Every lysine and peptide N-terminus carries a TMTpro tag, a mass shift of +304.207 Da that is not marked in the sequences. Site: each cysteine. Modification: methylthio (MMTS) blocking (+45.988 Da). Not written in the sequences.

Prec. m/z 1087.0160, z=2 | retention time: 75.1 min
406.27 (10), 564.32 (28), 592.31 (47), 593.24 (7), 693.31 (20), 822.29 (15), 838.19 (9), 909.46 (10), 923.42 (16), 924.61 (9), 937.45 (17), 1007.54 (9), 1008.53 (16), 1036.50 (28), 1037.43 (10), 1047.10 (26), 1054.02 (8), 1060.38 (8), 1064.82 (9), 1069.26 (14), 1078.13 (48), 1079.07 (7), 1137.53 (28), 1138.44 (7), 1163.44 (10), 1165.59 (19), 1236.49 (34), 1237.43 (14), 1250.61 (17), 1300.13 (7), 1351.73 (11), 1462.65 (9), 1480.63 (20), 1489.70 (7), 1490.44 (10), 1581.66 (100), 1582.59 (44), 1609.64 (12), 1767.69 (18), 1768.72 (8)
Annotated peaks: b1 406.27; y4 or a3 564.32; b3 592.31; b3 13C 593.24; y5 693.31; y6 822.29; a6 909.46; y7 923.42; y7 13C 924.61; b6 937.45; b7 1008.53; y8 1036.50; y8 13C 1037.43; precursor-H2O²⁺ 1078.13; b8 1137.53; b8 13C 1138.44; y9 1165.59; y10 1236.49; y10 13C 1237.43; b9 1250.61; b10 1351.73; b11-H2O 1462.65; b11 1480.63; y13 1581.66; y13 13C 1582.59; b12 1609.64; y15 1767.69; y15 13C 1768.72
Call: TGEPCVAELTEENFQR, confident
Chemical formula: C85[13C]7H146N22[15N]2O32S2
Precursor mass error: +1.0 ppm
Explained intensity: 83%
Bonds covered: 9 of 15
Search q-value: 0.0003
From protein: ELKS/Rab6-interacting/CAST family member 1 (ERC1, Q8IUD2)
Protein's organism: Homo sapiens

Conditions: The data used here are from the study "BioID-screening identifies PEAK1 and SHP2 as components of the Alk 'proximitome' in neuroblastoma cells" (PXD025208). The sample was sourced from Homo sapiens. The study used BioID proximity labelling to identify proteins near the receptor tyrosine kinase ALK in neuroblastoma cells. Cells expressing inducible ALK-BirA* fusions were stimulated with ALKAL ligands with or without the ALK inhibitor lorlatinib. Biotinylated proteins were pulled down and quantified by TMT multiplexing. Recorded for this sample: strain: neuroblastoma cell line expressing inducible ALK-BirA*; material: cells; extract: streptavidin pull-down of biotinylated proteins. Protease used: trypsin. Instrument: Orbitrap Fusion Lumos (fragmentation by CID). Fragment masses are of low resolution, good to about 0.5 m/z.